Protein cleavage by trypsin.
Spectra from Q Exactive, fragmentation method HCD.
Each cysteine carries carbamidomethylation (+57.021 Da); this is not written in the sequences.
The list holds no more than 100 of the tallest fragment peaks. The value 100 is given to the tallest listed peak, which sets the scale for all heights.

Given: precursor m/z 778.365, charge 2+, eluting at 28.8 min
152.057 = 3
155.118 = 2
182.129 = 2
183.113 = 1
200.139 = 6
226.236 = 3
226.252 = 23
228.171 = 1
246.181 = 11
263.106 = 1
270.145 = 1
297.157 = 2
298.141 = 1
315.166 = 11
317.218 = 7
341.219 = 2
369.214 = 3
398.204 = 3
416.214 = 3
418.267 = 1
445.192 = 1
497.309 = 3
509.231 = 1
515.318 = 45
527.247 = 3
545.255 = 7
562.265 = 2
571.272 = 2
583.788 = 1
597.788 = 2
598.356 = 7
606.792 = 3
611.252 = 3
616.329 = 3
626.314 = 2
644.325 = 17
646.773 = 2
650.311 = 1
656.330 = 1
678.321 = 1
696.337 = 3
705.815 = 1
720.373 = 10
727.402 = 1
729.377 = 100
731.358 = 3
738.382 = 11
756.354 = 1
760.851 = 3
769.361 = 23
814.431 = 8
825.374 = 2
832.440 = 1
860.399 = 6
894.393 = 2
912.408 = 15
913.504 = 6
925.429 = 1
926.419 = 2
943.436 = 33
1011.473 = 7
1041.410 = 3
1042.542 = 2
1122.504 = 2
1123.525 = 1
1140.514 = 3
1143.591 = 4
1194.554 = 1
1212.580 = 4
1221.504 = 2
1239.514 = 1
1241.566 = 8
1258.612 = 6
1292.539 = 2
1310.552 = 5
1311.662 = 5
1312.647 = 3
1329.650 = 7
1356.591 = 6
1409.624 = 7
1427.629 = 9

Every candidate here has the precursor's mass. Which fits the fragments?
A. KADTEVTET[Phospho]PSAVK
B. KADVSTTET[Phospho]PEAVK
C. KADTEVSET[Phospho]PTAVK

C: KADTEVSET[Phospho]PTAVK. Matched b and y ions per candidate: 16 for A, 10 for B and 23 for C.

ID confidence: high, 99%
Explained peaks:
- 182.129: b2-H2O
- 183.113: b2-NH3
- 200.139: b2
- 228.171: y2-H2O
- 246.181: y2
- 270.145: internal-PTA
- 297.157: b3-H2O
- 298.141: b3-NH3
- 315.166: b3
- 317.218: y3
- 369.214: internal-PTAV
- 398.204: b4-H2O
- 416.214: b4
- 418.267: y4
- 445.192: internal-DTEV
- 497.309: y5-H2O
- 515.318: y5
- 527.247: b5-H2O
- 545.255: b5
- 571.272: b11-H3PO4(2+)
- 598.356: y6-H3PO4
- 606.792: b12-H3PO4(2+)
- 611.252: b11-H2O(2+)
- 616.329: a6
- 626.314: b6-H2O
- 644.325: b6
- 646.773: b12-H2O(2+)
- 656.330: b13-H3PO4(2+)
- 678.321: y6-H2O
- 696.337: y6
- 727.402: y7-H3PO4
- 729.377: parent-H3PO4(2+)
- 731.358: b7
- 769.361: parent-H2O(2+)
- 814.431: y8-H3PO4
- 825.374: y7
- 860.399: b8
- 894.393: y8-H2O
- 912.408: y8
- 913.504: y9-H3PO4
- 943.436: b9-H3PO4
- 1011.473: y9
- 1041.410: b9
- 1042.542: y10-H3PO4
- 1122.504: y10-H2O
- 1140.514: y10
- 1143.591: y11-H3PO4
- 1212.580: b12-H3PO4
- 1221.504: b11-H2O
- 1239.514: b11
- 1241.566: y11
- 1258.612: y12-H3PO4
- 1292.539: b12-H2O
- 1310.552: b12
- 1329.650: y13-H3PO4
- 1356.591: y12
- 1409.624: b13
- 1427.629: y13